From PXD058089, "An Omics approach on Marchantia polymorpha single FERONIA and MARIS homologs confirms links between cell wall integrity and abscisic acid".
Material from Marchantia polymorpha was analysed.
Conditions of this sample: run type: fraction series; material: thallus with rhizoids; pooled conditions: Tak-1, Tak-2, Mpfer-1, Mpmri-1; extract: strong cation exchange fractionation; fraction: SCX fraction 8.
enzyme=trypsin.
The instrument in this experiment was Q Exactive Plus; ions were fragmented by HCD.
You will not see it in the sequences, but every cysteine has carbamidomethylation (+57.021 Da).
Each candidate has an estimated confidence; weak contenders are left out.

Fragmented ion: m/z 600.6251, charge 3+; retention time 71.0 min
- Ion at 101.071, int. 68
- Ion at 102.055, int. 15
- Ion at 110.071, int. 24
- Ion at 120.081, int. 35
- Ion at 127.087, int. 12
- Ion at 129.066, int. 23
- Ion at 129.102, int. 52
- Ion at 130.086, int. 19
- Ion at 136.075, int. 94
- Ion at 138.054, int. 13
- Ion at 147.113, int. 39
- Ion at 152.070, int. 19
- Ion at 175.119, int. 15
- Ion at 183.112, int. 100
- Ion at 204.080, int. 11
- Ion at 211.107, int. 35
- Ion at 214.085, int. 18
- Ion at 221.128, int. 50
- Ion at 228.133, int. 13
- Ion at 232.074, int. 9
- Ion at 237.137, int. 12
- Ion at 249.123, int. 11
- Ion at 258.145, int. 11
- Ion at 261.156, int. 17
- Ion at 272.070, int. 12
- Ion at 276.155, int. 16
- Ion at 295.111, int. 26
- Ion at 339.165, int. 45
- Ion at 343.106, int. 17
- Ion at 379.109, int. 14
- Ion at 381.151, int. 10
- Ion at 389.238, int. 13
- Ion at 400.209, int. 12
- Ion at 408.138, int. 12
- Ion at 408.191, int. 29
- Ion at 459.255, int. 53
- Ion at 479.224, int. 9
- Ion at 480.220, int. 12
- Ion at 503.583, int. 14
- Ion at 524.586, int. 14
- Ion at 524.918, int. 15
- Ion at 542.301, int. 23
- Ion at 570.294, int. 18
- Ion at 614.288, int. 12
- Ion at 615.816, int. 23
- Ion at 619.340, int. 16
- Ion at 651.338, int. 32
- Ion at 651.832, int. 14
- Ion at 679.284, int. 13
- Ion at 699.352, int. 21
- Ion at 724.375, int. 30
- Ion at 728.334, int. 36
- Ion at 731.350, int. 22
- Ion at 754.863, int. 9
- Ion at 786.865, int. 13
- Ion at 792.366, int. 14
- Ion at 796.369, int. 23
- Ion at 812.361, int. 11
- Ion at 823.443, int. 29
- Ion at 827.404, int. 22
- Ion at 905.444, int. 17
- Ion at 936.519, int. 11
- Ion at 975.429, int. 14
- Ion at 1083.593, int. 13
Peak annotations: 147.113 (y1 +K) | 261.156 (y2 +N) | 459.255 (y4 +PT) | 724.375 (y6 +HQ) | 823.443 (y7 +V) | 936.519 (y8 +I) | 1083.593 (y9 +F) | 542.301 (y9 2+) | 615.816 (y10 2+ +M[+15.9949]) | 651.338 (y11 2+ +A) | 731.350 (y12 2+ +C) | 211.107 (b2 +[-17.0265]-QV) | 339.165 (b3 +Q) | 129.102 (y1-H2O) | 130.086 (y1-NH3) | 221.128 (y4-H2O 2+) | 570.294 (y5-NH3) | 619.340 (y11-CH4SO 2+) | 699.352 (y12-CH4SO 2+) | 786.865 (y13-NH3 2+) | 183.112 (a2) | 204.080 (int. CA-CO) | 228.133 (int. VQ) | 232.074 (int. CA) | 237.137 (int. VH) | 295.111 (int. M[+15.9949]F) | 379.109 (int. CAM[+15.9949]) | 408.191 (int. M[+15.9949]FI) | 101.071 (immonium Q) | 110.071 (immonium H) | 120.081 (immonium F)
Likeliest peptide: [-17.0265]-QVQCAM[+15.9949]FIVHQPTNK 99%
Monoisotopic mass: 1798.8495 Da; Mass error: +2.2 ppm; Matched intensity: 61%; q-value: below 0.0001; Protein: Ribulose bisphosphate carboxylase small subunit, chloroplastic (RBCS, A0A2R6WBM0); Protein positions: 240-254; Observed mass: 1798.853 Da